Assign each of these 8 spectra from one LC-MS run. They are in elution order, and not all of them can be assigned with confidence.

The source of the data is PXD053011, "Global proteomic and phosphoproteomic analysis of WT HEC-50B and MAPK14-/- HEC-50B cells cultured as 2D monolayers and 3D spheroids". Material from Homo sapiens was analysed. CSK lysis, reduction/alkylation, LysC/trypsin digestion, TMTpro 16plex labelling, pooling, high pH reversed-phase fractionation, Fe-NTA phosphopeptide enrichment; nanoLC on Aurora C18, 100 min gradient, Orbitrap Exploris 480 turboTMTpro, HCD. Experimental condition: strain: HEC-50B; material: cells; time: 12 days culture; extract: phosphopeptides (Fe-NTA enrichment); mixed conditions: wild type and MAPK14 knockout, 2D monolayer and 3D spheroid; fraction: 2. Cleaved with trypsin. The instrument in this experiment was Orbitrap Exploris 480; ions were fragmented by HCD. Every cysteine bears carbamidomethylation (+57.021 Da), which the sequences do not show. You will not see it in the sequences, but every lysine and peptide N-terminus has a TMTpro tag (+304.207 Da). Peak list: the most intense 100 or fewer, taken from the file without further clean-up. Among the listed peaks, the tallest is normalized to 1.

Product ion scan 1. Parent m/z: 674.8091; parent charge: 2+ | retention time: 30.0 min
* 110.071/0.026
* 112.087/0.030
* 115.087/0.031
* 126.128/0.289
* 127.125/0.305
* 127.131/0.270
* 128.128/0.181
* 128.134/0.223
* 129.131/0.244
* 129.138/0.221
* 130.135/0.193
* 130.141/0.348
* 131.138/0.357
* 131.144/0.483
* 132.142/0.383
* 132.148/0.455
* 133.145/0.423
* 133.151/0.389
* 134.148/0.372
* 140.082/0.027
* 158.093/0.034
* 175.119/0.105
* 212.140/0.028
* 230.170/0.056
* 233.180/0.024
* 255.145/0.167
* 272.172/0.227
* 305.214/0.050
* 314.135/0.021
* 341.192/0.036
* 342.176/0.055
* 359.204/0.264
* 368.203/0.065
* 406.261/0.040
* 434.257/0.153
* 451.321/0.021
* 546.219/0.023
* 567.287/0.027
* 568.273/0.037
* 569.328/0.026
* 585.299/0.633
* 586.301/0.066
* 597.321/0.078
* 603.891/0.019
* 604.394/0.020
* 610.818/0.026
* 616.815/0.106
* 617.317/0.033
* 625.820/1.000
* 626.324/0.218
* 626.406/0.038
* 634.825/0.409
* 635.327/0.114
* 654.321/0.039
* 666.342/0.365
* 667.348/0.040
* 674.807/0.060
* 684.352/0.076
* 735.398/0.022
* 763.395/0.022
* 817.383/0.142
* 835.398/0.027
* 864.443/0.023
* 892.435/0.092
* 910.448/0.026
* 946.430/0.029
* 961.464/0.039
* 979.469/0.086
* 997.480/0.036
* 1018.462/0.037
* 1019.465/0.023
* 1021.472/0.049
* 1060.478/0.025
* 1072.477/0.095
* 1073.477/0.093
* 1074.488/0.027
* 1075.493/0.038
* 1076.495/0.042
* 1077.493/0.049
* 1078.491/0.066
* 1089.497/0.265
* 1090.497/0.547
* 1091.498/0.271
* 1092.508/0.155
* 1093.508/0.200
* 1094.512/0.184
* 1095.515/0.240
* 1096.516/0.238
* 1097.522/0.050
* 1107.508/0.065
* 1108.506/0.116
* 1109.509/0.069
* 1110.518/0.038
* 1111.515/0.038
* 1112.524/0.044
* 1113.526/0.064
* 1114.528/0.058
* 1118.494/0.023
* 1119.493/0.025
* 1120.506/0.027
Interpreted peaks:
175.12  y1
272.17  y2
359.20  y3
585.30  y5
434.26  b1
597.32  b2
158.09  y1-NH3
255.15  y2-NH3
341.19  y3-H2O
342.18  y3-NH3
567.29  y5-H2O
568.27  y5-NH3
654.32  y6-H3PO4
817.38  y7-H3PO4
666.34  b3-H3PO4
763.40  b4-H3PO4
892.44  b5-H3PO4
979.47  b6-H3PO4
406.26  a1
569.33  a2
625.82  p-H3PO4^2+
674.81  p^2+
314.14  int(PES)
112.09  imm(R-NH3)
305.21  tag ion
126.13  tag reporter
127.13  tag reporter
127.13  tag reporter
128.13  tag reporter
128.13  tag reporter
129.13  tag reporter
129.14  tag reporter
130.14  tag reporter
130.14  tag reporter
131.14  tag reporter
131.14  tag reporter
132.14  tag reporter
132.15  tag reporter
133.15  tag reporter
133.15  tag reporter
134.15  tag reporter
586.30  y5 isotope
626.32  p-H3PO4^2+ isotope
667.35  b3-H3PO4 isotope
Proposed peptide: EYS[Phospho]PESPR
Confidence: 99%
Specificity: one end was not made by the enzyme
Order taken from the database: P4-E5

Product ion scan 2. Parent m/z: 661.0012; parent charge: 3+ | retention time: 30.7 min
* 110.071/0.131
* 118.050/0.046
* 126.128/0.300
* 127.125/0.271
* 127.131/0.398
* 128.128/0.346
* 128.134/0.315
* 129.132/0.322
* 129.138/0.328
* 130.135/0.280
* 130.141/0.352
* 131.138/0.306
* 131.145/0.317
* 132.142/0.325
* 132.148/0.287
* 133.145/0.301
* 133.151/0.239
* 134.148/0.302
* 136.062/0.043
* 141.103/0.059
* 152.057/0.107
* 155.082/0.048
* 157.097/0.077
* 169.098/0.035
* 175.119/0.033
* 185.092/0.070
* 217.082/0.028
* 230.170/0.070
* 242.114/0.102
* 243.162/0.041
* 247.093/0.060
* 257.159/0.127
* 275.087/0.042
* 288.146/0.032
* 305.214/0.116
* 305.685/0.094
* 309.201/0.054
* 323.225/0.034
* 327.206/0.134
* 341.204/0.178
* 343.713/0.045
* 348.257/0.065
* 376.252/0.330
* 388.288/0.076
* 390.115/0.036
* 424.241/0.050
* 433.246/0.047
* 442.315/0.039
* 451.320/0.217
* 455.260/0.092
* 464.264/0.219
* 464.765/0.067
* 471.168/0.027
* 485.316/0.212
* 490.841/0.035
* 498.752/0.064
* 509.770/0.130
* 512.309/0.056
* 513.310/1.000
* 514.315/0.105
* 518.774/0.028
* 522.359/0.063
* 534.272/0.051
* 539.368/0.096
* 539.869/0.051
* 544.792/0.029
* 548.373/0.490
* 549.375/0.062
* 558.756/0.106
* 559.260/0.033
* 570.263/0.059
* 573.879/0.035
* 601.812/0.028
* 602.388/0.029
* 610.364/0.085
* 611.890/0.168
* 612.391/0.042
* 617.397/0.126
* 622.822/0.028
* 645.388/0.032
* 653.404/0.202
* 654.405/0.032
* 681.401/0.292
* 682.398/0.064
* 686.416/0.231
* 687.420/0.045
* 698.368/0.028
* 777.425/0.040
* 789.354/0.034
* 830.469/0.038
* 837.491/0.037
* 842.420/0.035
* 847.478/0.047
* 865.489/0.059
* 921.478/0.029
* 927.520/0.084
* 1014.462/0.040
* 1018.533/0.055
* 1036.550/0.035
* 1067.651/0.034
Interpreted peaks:
451.32  y1
548.37  y2
558.76  y7^2+
376.25  b1
513.31  b2
257.16  b2^2+
610.36  b3
305.69  b3^2+
681.40  b4
341.20  b4^2+
865.49  b6
433.25  b6^2+
617.40  y3-H3PO4
309.20  y3-H3PO4^2+
777.43  y4-H3PO4
921.48  y6-H3PO4
1018.53  y7-H3PO4
509.77  y7-H3PO4^2+
601.81  y9-H3PO4^2+
847.48  b6-H2O
424.24  b6-H2O^2+
544.79  b9-H2O^2+
348.26  a1
485.32  a2
653.40  a4
837.49  a6
141.10  int(PA-CO)
155.08  int(PG)
157.10  int(PS-CO)
169.10  int(PA)
185.09  int(PS)
242.11  int(SPG)
110.07  imm(H)
305.21  tag ion
126.13  tag reporter
127.13  tag reporter
127.13  tag reporter
128.13  tag reporter
128.13  tag reporter
129.13  tag reporter
129.14  tag reporter
130.14  tag reporter
130.14  tag reporter
131.14  tag reporter
131.15  tag reporter
132.14  tag reporter
132.15  tag reporter
133.15  tag reporter
133.15  tag reporter
134.15  tag reporter
514.32  b2 isotope
549.38  y2 isotope
559.26  y7^2+ isotope
654.41  a4 isotope
682.40  b4 isotope
Proposed peptide: AHPAPSPGSCS[Phospho]PK
Confidence: 75%
Competing matches: AHPAPSPGS[Phospho]CSPK [25%]
Same sequence; the site is what is uncertain.

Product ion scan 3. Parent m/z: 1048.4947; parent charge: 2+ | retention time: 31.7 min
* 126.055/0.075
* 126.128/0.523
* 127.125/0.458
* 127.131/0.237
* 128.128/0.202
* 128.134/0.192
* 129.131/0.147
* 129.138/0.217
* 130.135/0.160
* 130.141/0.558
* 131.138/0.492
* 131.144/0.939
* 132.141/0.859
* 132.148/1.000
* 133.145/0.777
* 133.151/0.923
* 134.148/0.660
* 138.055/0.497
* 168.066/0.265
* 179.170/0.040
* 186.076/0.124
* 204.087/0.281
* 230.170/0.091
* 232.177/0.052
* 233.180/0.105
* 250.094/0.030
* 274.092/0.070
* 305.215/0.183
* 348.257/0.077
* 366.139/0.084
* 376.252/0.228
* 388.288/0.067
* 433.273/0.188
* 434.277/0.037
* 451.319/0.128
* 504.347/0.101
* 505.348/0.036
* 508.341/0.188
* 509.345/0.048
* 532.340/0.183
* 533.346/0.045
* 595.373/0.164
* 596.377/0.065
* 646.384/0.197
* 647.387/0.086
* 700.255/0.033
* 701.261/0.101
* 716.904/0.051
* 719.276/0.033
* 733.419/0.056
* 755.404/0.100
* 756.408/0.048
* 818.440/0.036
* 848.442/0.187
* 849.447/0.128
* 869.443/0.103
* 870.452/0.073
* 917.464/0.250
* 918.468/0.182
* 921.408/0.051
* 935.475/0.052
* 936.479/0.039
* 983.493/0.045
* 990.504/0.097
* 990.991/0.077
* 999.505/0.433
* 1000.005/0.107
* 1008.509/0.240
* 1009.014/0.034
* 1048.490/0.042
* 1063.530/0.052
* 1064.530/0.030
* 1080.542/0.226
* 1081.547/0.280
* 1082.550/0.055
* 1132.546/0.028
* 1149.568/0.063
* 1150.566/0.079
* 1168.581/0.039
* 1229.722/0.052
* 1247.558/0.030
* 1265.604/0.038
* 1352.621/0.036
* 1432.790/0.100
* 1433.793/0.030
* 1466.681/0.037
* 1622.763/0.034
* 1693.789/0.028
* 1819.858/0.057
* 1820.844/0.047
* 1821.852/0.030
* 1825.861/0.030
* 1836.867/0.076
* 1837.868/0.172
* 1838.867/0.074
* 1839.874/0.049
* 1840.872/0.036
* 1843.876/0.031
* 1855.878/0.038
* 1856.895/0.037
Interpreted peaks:
451.32  y1
508.34  y2
595.37  y3
755.40  y4
869.44  y5
983.49  y6
1080.54  y7
376.25  b1
433.27  b2
532.34  b3
646.38  b4
733.42  b5
848.44  b6
1149.57  y8-H3PO4
917.46  b7-H3PO4
348.26  a1
504.35  a3
305.22  tag ion
126.13  tag reporter
127.13  tag reporter
127.13  tag reporter
128.13  tag reporter
128.13  tag reporter
129.13  tag reporter
129.14  tag reporter
130.14  tag reporter
130.14  tag reporter
131.14  tag reporter
131.14  tag reporter
132.14  tag reporter
132.15  tag reporter
133.15  tag reporter
133.15  tag reporter
134.15  tag reporter
434.28  b2 isotope
505.35  a3 isotope
509.35  y2 isotope
533.35  b3 isotope
596.38  y3 isotope
647.39  b4 isotope
756.41  y4 isotope
849.45  b6 isotope
870.45  y5 isotope
918.47  b7-H3PO4 isotope
1081.55  y7 isotope
1082.55  y7 2nd isotope
1150.57  y8-H3PO4 isotope
Proposed peptide: AGVNSDS[Phospho]PNNCSGK selected as M+1
Confidence: 99%
Order taken from the database: none

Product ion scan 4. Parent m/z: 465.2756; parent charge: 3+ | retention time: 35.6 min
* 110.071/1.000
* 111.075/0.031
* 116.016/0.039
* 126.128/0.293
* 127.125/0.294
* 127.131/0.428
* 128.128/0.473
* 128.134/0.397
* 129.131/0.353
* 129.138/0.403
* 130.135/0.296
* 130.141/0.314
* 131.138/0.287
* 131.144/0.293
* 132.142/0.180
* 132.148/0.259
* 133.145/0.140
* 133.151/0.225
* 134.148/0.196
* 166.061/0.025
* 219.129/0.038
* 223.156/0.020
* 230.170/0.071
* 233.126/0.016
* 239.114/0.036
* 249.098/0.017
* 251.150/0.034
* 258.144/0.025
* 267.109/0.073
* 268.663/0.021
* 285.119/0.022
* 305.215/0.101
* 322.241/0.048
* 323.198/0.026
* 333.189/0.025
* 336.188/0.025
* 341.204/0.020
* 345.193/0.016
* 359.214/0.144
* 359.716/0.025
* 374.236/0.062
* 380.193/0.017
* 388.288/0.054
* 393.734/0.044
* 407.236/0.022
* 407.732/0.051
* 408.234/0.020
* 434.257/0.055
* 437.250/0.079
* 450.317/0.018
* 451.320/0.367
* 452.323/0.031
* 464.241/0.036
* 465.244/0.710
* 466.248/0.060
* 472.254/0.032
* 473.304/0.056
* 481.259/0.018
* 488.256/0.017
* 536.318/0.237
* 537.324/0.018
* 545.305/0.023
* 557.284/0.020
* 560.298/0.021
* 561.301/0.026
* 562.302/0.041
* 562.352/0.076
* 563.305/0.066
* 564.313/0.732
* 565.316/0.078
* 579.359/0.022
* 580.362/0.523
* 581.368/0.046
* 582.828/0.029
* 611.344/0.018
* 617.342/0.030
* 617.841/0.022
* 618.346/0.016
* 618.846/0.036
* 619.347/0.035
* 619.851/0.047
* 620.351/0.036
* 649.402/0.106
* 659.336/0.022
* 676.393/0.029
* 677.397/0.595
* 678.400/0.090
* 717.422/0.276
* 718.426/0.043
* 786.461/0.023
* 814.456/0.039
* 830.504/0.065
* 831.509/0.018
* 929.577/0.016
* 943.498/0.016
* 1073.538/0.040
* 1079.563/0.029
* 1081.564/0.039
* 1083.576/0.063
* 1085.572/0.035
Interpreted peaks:
451.32  y1
580.36  y2
717.42  y3
359.21  y3^2+
830.50  y4
563.31  b3
676.39  b4
562.35  y2-H2O
545.31  b3-H2O
223.16  int(LH-CO)
239.11  int(HE-CO)
249.10  int(HE-H2O)
251.15  int(LH)
267.11  int(HE)
380.19  int(LHE)
110.07  imm(H)
305.22  tag ion
126.13  tag reporter
127.13  tag reporter
127.13  tag reporter
128.13  tag reporter
128.13  tag reporter
129.13  tag reporter
129.14  tag reporter
130.14  tag reporter
130.14  tag reporter
131.14  tag reporter
131.14  tag reporter
132.14  tag reporter
132.15  tag reporter
133.15  tag reporter
133.15  tag reporter
134.15  tag reporter
111.08  imm(H) isotope
359.72  y3^2+ isotope
452.32  y1 isotope
564.31  b3 isotope
565.32  b3 2nd isotope
581.37  y2 isotope
677.40  b4 isotope
678.40  b4 2nd isotope
718.43  y3 isotope
831.51  y4 isotope
Proposed peptide: GSNLHEK selected as M+1
Confidence: 85%
Order taken from the database: G1-N3

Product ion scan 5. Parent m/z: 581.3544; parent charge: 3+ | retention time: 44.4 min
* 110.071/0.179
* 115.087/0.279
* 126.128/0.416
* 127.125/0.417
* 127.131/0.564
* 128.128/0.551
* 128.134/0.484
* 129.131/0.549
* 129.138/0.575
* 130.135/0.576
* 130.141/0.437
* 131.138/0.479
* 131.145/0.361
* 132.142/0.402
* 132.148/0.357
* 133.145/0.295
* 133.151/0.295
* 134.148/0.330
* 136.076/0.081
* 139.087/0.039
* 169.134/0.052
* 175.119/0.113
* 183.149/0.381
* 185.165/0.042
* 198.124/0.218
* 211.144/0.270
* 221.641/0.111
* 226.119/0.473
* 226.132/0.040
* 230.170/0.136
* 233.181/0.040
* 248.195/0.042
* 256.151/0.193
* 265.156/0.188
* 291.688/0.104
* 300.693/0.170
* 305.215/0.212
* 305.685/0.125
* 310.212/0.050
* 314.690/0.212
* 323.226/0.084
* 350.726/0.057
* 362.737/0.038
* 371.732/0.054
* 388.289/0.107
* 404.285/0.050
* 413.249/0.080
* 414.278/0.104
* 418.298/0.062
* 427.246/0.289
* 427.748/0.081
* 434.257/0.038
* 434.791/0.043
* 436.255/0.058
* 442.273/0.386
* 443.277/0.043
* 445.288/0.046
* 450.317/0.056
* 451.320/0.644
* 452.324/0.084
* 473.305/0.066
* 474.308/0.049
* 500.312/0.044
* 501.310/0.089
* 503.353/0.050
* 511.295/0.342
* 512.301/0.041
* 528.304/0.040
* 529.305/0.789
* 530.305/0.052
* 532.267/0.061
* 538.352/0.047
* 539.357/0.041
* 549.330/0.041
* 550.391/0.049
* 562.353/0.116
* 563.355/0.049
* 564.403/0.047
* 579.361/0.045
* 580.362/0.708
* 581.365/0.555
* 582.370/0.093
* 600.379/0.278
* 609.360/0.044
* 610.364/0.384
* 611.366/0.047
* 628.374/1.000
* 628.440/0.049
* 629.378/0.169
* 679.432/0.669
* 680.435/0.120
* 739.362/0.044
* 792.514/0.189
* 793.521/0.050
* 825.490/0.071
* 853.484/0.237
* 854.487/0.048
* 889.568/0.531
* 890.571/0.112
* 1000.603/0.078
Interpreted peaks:
451.32  y1
679.43  y3
792.51  y4
889.57  y5
445.29  y5^2+
442.27  b1
221.64  b1^2+
529.31  b2
265.16  b2^2+
628.37  b3
314.69  b3^2+
853.48  b5
427.25  b5^2+
562.35  y2-H2O
1000.60  y6-NH3
500.31  y6-H2O^2+
549.33  y7-NH3^2+
511.30  b2-H2O
256.15  b2-H2O^2+
610.36  b3-H2O
305.69  b3-H2O^2+
414.28  a1
501.31  a2
600.38  a3
825.49  a5
183.15  int(PL-CO)
198.12  int(PQ-CO)
211.14  int(PL)
226.12  int(PQ)
310.21  int(PLV)
436.26  int(PQPL)
110.07  imm(H)
305.22  tag ion
126.13  tag reporter
127.13  tag reporter
127.13  tag reporter
128.13  tag reporter
128.13  tag reporter
129.13  tag reporter
129.14  tag reporter
130.14  tag reporter
130.14  tag reporter
131.14  tag reporter
131.15  tag reporter
132.14  tag reporter
132.15  tag reporter
133.15  tag reporter
133.15  tag reporter
134.15  tag reporter
427.75  b5^2+ isotope
443.28  b1 isotope
452.32  y1 isotope
512.30  b2-H2O isotope
530.31  b2 isotope
563.36  y2-H2O isotope
611.37  b3-H2O isotope
629.38  b3 isotope
680.44  y3 isotope
793.52  y4 isotope
854.49  b5 isotope
890.57  y5 isotope
Proposed peptide: HSVPQPLVEK
Confidence: 99%
Specificity: one end was not made by the enzyme
Order taken from the database: P4-Q5, V8-E9

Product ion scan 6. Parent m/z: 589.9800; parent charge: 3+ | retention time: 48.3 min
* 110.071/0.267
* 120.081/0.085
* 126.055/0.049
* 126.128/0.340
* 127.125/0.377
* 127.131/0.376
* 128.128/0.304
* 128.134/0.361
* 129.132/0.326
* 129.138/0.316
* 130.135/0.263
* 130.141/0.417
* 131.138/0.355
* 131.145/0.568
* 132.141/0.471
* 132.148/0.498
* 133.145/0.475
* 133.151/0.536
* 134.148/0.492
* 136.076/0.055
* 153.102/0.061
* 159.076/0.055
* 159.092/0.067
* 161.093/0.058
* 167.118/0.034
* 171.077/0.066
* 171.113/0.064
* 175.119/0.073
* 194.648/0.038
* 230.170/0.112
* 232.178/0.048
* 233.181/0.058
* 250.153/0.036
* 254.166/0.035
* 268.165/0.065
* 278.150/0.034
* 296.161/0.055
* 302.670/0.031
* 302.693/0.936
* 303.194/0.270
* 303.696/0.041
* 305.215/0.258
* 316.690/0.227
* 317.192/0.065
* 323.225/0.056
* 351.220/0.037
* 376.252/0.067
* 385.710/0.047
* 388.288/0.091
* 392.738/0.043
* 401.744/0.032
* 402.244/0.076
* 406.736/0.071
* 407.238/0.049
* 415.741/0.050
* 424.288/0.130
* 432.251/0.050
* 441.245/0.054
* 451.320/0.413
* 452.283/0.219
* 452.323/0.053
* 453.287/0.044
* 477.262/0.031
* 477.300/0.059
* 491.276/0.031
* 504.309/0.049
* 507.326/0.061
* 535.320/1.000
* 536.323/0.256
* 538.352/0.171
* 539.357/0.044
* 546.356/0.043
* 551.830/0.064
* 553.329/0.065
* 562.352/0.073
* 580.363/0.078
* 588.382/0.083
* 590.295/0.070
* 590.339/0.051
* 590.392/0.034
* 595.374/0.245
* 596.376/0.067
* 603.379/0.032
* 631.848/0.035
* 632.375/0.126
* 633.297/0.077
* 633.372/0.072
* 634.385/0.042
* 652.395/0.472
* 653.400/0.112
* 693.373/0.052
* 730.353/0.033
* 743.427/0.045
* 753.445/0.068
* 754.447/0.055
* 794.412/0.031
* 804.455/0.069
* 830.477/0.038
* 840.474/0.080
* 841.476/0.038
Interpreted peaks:
451.32  y1
538.35  y2
595.37  y3
652.40  y4
753.45  y5
840.47  y6
452.28  b1
633.30  b2
730.35  b3
634.39  y4-H2O
535.32  b2-H3PO4
632.38  b3-H3PO4
830.48  b5-H3PO4
424.29  a1
278.15  int(PPT-H2O)
296.16  int(PPT)
120.08  imm(F)
305.22  tag ion
126.13  tag reporter
127.13  tag reporter
127.13  tag reporter
128.13  tag reporter
128.13  tag reporter
129.13  tag reporter
129.14  tag reporter
130.14  tag reporter
130.14  tag reporter
131.14  tag reporter
131.15  tag reporter
132.14  tag reporter
132.15  tag reporter
133.15  tag reporter
133.15  tag reporter
134.15  tag reporter
452.32  y1 isotope
453.29  b1 isotope
536.32  b2-H3PO4 isotope
539.36  y2 isotope
596.38  y3 isotope
633.37  b3-H3PO4 isotope
653.40  y4 isotope
754.45  y5 isotope
841.48  y6 isotope
Proposed peptide: FT[Phospho]PPTSTGGSK
Confidence: 99%
Specificity: one end was not made by the enzyme
Order taken from the database: P4-T5

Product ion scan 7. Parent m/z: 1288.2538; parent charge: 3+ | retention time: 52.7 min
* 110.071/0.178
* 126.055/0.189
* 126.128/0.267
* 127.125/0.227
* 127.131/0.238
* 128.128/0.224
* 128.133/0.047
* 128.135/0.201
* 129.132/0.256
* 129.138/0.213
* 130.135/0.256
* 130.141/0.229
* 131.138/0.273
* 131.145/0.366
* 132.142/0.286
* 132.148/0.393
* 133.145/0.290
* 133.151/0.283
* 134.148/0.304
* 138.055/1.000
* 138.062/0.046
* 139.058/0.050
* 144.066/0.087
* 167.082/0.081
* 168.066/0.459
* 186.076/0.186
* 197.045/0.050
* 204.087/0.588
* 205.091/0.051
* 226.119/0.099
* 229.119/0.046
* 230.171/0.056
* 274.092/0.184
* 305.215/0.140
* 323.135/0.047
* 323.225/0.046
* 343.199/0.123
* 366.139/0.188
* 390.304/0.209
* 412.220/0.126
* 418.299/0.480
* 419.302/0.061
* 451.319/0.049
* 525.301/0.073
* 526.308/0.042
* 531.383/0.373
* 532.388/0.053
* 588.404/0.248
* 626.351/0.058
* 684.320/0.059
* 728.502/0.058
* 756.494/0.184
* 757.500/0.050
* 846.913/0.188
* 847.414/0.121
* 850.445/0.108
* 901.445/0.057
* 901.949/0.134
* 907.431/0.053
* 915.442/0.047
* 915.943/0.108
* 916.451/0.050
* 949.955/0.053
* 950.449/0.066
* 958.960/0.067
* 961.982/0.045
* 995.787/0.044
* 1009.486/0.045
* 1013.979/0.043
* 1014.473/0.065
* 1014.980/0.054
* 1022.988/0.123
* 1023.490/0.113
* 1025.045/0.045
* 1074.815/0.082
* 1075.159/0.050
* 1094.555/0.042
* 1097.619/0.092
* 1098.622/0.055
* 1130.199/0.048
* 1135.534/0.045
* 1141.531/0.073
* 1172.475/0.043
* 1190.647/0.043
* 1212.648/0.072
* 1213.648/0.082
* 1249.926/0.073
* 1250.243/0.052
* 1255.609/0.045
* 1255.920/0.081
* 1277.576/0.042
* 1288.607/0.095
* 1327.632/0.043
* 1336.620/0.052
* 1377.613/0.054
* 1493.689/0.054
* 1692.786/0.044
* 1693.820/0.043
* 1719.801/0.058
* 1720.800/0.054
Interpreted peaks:
343.20  y3
418.30  b1
531.38  b2
588.40  b3
756.49  b5
1097.62  b8
1212.65  b9
846.91  b14^2+
915.44  b15^2+
958.96  b16^2+
1022.99  b17^2+
1135.53  b19^2+
229.12  y2-NH3
412.22  y4-H3PO4
525.30  y5-H3PO4
626.35  y6-H3PO4
850.45  y8-H3PO4
1336.62  y12-H3PO4
1719.80  y16-H3PO4
949.96  b16-H2O^2+
1013.98  b17-H2O^2+
1014.47  b17-NH3^2+
390.30  a1
728.50  a5
226.12  int(GPA)
110.07  imm(H)
305.22  tag ion
126.13  tag reporter
127.13  tag reporter
127.13  tag reporter
128.13  tag reporter
128.13  tag reporter
128.14  tag reporter
129.13  tag reporter
129.14  tag reporter
130.14  tag reporter
130.14  tag reporter
131.14  tag reporter
131.15  tag reporter
132.14  tag reporter
132.15  tag reporter
133.15  tag reporter
133.15  tag reporter
134.15  tag reporter
419.30  b1 isotope
526.31  y5-H3PO4 isotope
532.39  b2 isotope
757.50  b5 isotope
847.41  b14^2+ isotope
915.94  b15^2+ isotope
916.45  b15^2+ 2nd isotope
950.45  b16-H2O^2+ isotope
1014.98  b17-NH3^2+ isotope
1023.49  b17^2+ isotope
1098.62  b8 isotope
1213.65  b9 isotope
1720.80  y16-H3PO4 isotope
Proposed peptide: LLGPAPEDDGGHNDHSQPQASQDQDSHTLS[Phospho]PQV selected as M+1
Confidence: 98%
Order taken from the database: P4-A5, P6-D8, G10-D14, P18-Q19, A20-S30, P31-V33

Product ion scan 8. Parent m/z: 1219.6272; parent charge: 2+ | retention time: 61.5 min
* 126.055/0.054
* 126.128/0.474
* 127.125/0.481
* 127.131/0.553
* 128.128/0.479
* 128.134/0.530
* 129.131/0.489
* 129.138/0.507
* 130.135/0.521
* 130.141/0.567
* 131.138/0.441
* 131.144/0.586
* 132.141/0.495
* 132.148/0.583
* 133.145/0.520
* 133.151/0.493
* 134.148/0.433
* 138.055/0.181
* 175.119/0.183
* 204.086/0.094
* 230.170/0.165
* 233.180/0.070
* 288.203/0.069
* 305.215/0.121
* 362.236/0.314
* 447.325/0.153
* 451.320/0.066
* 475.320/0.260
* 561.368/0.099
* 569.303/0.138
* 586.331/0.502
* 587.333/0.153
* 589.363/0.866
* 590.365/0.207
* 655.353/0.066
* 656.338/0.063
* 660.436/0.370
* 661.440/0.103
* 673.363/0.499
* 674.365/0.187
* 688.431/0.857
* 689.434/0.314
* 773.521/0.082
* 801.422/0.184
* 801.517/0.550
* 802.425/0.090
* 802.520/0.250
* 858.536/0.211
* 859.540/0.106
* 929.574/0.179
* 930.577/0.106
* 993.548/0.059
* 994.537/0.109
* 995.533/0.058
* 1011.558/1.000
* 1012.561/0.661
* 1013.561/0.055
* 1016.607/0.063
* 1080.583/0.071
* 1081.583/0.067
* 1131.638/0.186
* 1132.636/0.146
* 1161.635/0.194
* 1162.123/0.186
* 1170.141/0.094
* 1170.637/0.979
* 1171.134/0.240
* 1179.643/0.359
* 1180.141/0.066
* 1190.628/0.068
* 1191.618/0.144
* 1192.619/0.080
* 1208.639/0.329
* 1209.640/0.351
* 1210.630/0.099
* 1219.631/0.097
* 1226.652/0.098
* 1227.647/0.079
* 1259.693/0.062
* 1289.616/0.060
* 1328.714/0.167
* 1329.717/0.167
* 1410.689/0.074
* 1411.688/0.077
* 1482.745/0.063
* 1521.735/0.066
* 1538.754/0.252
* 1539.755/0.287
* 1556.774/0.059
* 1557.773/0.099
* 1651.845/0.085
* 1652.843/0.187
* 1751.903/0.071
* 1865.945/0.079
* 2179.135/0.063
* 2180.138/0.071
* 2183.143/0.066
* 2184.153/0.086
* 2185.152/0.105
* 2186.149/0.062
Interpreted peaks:
175.12  y1
288.20  y2
586.33  y5
673.36  y6
801.42  y7
1011.56  y9
362.24  b1
475.32  b2
589.36  b3
688.43  b4
801.52  b5
858.54  b6
929.57  b7
1016.61  b8
1131.64  b9
1259.69  b10
569.30  y5-NH3
655.35  y6-H2O
656.34  y6-NH3
993.55  y9-H2O
994.54  y9-NH3
1080.58  y10-H3PO4
1208.64  y11-H3PO4
1410.69  y13-H3PO4
1538.75  y15-H3PO4
1651.85  y16-H3PO4
1328.71  b11-H3PO4
447.33  a2
561.37  a3
660.44  a4
773.52  a5
1170.14  p-H3PO4^2+
305.22  tag ion
126.13  tag reporter
127.13  tag reporter
127.13  tag reporter
128.13  tag reporter
128.13  tag reporter
129.13  tag reporter
129.14  tag reporter
130.14  tag reporter
130.14  tag reporter
131.14  tag reporter
131.14  tag reporter
132.14  tag reporter
132.15  tag reporter
133.15  tag reporter
133.15  tag reporter
134.15  tag reporter
587.33  y5 isotope
590.37  b3 isotope
661.44  a4 isotope
674.37  y6 isotope
689.43  b4 isotope
802.43  y7 isotope
802.52  b5 isotope
859.54  b6 isotope
930.58  b7 isotope
995.53  y9-NH3 isotope
1012.56  y9 isotope
1013.56  y9 2nd isotope
1081.58  y10-H3PO4 isotope
1132.64  b9 isotope
1170.64  p-H3PO4^2+ isotope
1171.13  p-H3PO4^2+ 2nd isotope
1209.64  y11-H3PO4 isotope
1329.72  b11-H3PO4 isotope
1411.69  y13-H3PO4 isotope
1539.76  y15-H3PO4 isotope
1652.84  y16-H3PO4 isotope
Proposed peptide: GLNVIGASDQS[Phospho]PLQSPSNLR selected as M+1
Confidence: 99%
Order taken from the database: P12-L13, P16-N18